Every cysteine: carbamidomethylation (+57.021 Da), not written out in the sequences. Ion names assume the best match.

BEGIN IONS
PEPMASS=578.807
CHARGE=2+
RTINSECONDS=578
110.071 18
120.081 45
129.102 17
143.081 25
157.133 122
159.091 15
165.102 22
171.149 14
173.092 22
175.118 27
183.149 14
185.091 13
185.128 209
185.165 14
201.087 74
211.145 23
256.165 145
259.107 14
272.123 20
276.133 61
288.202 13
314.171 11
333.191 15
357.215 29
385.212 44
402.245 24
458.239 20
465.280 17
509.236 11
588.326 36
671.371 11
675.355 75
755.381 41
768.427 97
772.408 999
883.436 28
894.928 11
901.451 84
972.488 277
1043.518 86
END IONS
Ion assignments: {"y1 +R": 175.118, "y2 +L": 288.202, "y3 +N": 402.245, "y4 +W": 588.326, "y5 +S": 675.355, "y6 +P": 772.408, "y7 +E": 901.451, "y8 +A": 972.488, "y9 +A": 1043.518, "b2 +LA": 185.128, "b3 +A": 256.165, "y7-H2O": 883.436, "a2": 157.133, "int. AA": 143.081, "int. AE-CO": 173.092, "int. PS": 185.091, "int. AE": 201.087, "int. AAE": 272.123, "imm. W": 159.091}
Top hit: LAAEPSWNLR (very strong, 99%)
Share of listed intensity explained: 81% | Bond coverage: 9 of 9 | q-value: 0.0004

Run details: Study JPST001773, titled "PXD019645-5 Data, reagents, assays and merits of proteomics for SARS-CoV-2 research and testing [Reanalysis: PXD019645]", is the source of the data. Protease for the digest: trypsin. Measurements were performed with Orbitrap Fusion Lumos as the instrument.